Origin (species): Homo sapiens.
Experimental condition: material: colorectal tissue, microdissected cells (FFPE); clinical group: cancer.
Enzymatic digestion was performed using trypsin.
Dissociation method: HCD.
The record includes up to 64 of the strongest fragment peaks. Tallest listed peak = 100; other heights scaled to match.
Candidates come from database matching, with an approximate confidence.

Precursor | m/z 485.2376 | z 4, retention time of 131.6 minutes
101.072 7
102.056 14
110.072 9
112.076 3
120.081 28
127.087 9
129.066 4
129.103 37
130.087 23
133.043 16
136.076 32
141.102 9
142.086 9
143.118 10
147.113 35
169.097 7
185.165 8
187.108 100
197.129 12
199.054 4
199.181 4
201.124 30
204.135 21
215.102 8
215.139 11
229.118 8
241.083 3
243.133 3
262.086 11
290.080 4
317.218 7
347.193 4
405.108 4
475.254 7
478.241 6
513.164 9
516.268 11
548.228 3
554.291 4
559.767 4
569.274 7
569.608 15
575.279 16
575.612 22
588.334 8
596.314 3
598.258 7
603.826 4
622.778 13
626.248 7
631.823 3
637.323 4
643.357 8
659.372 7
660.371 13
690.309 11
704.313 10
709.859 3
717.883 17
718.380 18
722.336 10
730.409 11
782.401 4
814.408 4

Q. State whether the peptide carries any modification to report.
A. Yes. On the peptide: carbamidomethylation on C3.

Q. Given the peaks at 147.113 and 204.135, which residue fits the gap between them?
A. The step is 57.022; glycine (G) has residue mass 57.021 and matches it.

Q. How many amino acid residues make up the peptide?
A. 16 residues in total.

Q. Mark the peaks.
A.
102.056	imm(E)
110.072	imm(H)
129.103	y_1-H2O+
130.087	y_1-NH3+
133.043	imm(C(cam))
136.076	imm(Y)
147.113	y_1+
187.108	a_2+
204.135	y_2+
215.102	b_2+
317.218	y_3+
405.108	internal-C(cam)ED
554.291	y_9++
575.279	y_14+++
575.612	y_14+++ M+1
603.826	y_10++
660.371	y_11++
717.883	y_12++
718.380	y_12++ M+1
782.401	y_13++
814.408	y_7+

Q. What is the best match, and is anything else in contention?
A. DVC(cam)EDLVRHGYNYLGK - 99%

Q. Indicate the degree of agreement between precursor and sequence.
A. Taking 485.2348 as the calculated m/z, the error equals +5.7 ppm.

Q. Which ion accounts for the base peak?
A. m/z 187.108 is assigned as a_2+, that is, the first 2 residues (DV), charge 1+, minus CO.

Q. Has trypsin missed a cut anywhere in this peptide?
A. The number of missed sites is 1: after R8.